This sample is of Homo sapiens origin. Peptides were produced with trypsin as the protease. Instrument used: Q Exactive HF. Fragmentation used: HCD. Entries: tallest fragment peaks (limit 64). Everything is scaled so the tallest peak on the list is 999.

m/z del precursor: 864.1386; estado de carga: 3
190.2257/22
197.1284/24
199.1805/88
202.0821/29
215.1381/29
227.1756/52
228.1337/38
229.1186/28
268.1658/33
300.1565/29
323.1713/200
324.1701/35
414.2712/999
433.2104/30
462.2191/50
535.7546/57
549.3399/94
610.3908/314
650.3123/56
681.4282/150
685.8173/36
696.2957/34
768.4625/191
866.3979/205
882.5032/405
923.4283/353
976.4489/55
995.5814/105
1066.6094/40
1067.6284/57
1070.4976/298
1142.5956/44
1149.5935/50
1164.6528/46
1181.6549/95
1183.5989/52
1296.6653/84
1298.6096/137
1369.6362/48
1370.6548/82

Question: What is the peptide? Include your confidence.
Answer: IIPPQPM[Oxidation]EGLGFLDALNSAPVPGIK
ID confidence: high, 99%
Could also be: none

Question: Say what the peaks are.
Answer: [(197.1284, "int PV"), (199.1805, "a(2)"), (202.0821, "int NS"), (227.1756, "b(2)"), (228.1337, "int LN"), (229.1186, "int LD"), (268.1658, "int APV"), (300.1565, "int EGL"), (323.1713, "int PPQ"), (414.2712, "y(4)"), (433.2104, "int GFLD"), (549.3399, "b(5)"), (610.3908, "y(6)"), (681.4282, "y(7)"), (768.4625, "y(8)"), (882.5032, "y(9)"), (995.5814, "y(10)"), (1149.5935, "b(11)"), (1181.6549, "y(12)"), (1296.6653, "b(12)")]

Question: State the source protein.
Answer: Serine/threonine-protein phosphatase 1 regulatory subunit 10 (PPP1R10, Q96QC0), residues 280 to 304.